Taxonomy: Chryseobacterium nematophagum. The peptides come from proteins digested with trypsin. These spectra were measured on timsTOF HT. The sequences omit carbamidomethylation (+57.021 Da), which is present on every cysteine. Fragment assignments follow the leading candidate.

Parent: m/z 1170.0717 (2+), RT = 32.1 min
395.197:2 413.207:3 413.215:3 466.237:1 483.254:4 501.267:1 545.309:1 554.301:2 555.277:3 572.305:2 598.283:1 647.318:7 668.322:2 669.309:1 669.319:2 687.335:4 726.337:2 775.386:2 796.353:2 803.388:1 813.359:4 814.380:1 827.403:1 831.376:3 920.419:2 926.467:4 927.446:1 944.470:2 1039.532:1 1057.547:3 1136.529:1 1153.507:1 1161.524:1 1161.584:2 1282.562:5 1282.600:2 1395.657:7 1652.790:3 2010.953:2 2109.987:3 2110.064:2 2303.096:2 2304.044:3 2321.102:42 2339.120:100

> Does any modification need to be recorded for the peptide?
No, none.

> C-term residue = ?
K, that is, lysine.

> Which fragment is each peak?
{"2339.12": "precursor", "1395.66": "y11", "647.32": "y5", "1282.56": "y10", "813.36": "b9-18", "483.25": "b5-18", "687.34": "b7", "926.47": "b10-18", "555.28": "b6-17", "831.38": "b9", "2109.99": "y19", "1057.55": "b11", "1652.79": "y14", "413.21": "b4-17", "413.22": "y3", "2010.95": "y18", "572.31": "b6", "554.30": "b6-18", "944.47": "b10", "726.34": "b8-18", "775.39": "y6", "669.32": "b7-18", "395.20": "y3-18", "920.42": "y7-18", "1153.51": "y9", "803.39": "a9", "501.27": "b5", "1039.53": "b11-18", "466.24": "y4-18", "927.45": "b10-17"}

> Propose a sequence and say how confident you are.
QTVTAADGSIIETNYQYAHEK
Confidence: confident, 99%